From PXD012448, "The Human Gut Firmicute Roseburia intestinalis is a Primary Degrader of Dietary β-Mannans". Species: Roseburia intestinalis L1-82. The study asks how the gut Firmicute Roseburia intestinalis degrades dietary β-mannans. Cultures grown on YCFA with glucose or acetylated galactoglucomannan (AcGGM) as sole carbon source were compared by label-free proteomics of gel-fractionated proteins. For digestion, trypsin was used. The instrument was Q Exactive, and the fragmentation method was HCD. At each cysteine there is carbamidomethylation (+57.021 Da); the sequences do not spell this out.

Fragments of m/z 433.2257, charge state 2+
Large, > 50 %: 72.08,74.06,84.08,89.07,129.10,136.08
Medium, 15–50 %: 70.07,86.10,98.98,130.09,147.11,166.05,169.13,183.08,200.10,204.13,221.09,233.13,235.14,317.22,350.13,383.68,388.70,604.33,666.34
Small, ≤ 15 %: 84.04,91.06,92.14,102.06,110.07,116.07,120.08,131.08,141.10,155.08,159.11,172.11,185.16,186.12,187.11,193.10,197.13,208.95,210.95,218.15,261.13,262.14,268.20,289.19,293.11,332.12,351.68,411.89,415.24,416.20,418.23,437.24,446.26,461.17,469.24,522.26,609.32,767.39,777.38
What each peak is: 147.11 [y1+]; 204.13 [y2+]; 317.22 [y3+]; 446.26 [y4+]; 609.32 [y5+]; 666.34 [y6+]; 200.10 [b2+]; 129.10 [y1-H2O+]; 130.09 [y1-NH3+]; 186.12 [y2-H2O+]; 187.11 [y2-NH3+]; 777.38 [y7-NH3+]; 388.70 [y7-H2O++]; 183.08 [b2-NH3+]; 172.11 [a2+]; 332.12 [int. GYE-H2O]; 350.13 [int. GYE]; 84.04 [imm. E-H2O]; 84.08 [imm. K-NH3]; 86.10 [imm. L/I]; 102.06 [imm. E]; 136.08 [imm. Y]
Suggested sequence: AQGYEIGK
How sure: secure, 99%
Mods: none
Monoisotopic mass: 864.4341 Da
Explained intensity: 47%
Precursor neutral mass: 864.437 Da
Likely also present: VYSVEAAK (2+, m/z 433.74): 218.15 [y2+]; 289.19 [y3+]; 418.23 [y4+]; 604.33 [y6+]; 767.39 [y7+]